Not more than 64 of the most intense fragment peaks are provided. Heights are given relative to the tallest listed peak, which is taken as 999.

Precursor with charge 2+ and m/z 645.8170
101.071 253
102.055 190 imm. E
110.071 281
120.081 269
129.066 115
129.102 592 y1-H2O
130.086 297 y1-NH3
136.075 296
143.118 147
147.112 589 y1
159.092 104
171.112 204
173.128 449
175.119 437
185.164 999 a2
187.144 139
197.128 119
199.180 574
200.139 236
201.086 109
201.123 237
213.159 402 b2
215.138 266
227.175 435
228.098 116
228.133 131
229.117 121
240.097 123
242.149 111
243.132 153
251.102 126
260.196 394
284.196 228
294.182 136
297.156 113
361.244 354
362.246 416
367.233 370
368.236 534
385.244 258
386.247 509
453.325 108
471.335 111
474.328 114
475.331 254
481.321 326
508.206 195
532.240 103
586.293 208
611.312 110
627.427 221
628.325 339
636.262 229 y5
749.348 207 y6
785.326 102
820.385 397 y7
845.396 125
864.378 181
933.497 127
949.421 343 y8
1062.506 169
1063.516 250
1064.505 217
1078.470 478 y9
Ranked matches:
* LVEEAIQ(deam)C(cam)AEK - low

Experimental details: Taxonomy: Mus musculus. Sample details: genotype: wild type. Protease for the digest: trypsin. Fragmentation by HCD; spectra measured on Q Exactive Plus.